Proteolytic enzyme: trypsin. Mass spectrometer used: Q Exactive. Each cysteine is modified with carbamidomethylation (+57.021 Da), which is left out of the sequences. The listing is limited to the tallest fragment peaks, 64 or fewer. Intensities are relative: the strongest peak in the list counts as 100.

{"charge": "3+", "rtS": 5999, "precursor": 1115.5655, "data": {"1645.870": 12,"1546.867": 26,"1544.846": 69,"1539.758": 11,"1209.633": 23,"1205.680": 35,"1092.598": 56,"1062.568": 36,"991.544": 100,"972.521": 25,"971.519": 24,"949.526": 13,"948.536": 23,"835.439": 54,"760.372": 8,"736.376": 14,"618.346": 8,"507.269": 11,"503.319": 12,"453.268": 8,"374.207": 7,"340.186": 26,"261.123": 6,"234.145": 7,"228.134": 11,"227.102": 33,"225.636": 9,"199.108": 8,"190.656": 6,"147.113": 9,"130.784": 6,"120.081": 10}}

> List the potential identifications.
VQAHAASAVLNFSENCTPEILTPYLDGIVSK
Confidence: confident, 99%

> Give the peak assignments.
  147.113 y1
  234.145 y2
  503.319 y5
  618.346 y6
  991.544 y9
  1092.598 y10
  1205.680 y11
  1544.846 y14
  228.134 b2
  507.269 b5
  736.376 b8
  835.439 b9
  948.536 b10
  1062.568 b11
  1209.633 b12
  1539.758 b15
  199.108 int. TP
  227.102 int. PE
  261.123 int. PY
  340.186 int. PEI
  374.207 int. PYL
  453.268 int. PEIL
  120.081 imm F

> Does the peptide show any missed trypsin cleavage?
Missed cleavages: none.

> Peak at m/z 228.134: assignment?
Peak m/z 228.134 -> b2: the first 2 residues (VQ), charge 1+.

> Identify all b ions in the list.
b2, b5, b8, b9, b10, b11, b12 and b15.